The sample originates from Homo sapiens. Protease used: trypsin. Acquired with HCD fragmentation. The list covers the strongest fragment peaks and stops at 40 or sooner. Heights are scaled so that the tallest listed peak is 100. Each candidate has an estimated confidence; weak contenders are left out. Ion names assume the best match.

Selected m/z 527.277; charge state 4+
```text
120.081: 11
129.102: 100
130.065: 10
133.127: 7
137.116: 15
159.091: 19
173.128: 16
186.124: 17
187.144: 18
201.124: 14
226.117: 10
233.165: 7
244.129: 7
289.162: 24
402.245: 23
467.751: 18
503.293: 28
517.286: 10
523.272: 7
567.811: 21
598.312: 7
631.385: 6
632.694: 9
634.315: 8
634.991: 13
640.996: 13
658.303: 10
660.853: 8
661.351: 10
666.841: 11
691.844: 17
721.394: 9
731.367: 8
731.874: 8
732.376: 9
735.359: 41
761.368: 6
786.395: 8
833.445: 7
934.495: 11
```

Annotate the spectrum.
289.162 y3 | 402.245 y4 | 503.293 y5 | 631.385 y6 | 833.445 y8 | 934.495 y9 | 467.751 y9^2 | 517.286 y10^2 | 567.811 y11^2 | 660.853 y12^2 | 640.996 y17^3 | 186.124 b2 | 658.303 b6 | 786.395 b7 | 159.091 imm. W | 661.351 y12^2 iso1

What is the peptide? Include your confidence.
GKEDLDKWTVTSDKTIGGR - firm, 99%